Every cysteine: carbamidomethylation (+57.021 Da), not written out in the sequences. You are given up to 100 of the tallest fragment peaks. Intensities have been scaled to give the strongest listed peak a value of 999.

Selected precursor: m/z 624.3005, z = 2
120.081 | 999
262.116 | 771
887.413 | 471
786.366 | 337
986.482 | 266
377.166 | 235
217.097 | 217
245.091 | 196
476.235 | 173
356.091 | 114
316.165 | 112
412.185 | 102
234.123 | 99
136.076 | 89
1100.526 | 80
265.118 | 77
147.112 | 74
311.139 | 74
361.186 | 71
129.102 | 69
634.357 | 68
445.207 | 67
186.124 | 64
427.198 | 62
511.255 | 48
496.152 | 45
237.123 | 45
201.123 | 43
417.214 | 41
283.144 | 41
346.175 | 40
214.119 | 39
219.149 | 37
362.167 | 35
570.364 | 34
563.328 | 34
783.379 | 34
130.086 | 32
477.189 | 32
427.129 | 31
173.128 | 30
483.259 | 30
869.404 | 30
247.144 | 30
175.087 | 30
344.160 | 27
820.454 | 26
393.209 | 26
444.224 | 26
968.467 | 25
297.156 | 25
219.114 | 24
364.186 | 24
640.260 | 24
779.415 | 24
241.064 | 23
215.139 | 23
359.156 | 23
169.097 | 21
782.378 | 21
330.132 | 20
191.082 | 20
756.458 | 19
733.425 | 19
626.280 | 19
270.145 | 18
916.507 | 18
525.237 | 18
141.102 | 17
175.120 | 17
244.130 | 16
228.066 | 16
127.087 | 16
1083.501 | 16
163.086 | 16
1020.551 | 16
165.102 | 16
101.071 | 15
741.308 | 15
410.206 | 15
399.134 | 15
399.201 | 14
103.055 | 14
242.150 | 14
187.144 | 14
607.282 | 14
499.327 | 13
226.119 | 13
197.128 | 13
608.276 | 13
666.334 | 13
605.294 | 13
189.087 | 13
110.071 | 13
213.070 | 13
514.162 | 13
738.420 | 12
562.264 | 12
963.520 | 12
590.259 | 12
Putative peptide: FNVTYFVDDK (confidence 99%)
PTMs: none
Elemental formula: C59H82N12O18
Precursor mass error: -0.4 ppm
Intensity explained: 75%
Peak labels: 120.08 [F immonium]; 262.12 [b2]; 887.41 [y7]; 786.37 [y6]; 986.48 [y8]; 377.17 [y3]; 245.09 [b2-NH3]; 476.24 [y4]; 412.19 [int. TYF]; 234.12 [a2]; 136.08 [Y immonium]; 1100.53 [y9]; 265.12 [int. TY]; 147.11 [y1]; 311.14 [int. YF]; 361.19 [b3]; 129.10 [y1-H2O]; 445.21 [b4-NH3]; 186.12 [int. NV-CO]; 511.26 [int. VTYF]; 237.12 [int. TY-CO]; 201.12 [int. VT]; 283.14 [int. YF-CO]; 346.18 [int. VTY-H2O]; 214.12 [int. NV]; 219.15 [int. FV-CO]; 130.09 [y1-NH3]; 173.13 [int. VT-CO]; 869.40 [y7-H2O]; 247.14 [int. FV]; 344.16 [b3-NH3]; 444.22 [b4-H2O]; 364.19 [int. VTY]; 359.16 [y3-H2O]; 330.13 [int. VDD]; 525.24 [int. YFVD]; 244.13 [y2-H2O]; 1083.50 [y9-NH3]; 410.21 [int. YFV]; 607.28 [b5-H2O]; 608.28 [b5-NH3]; 605.29 [y5-H2O]

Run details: The protease used was trypsin. Fragmented using HCD.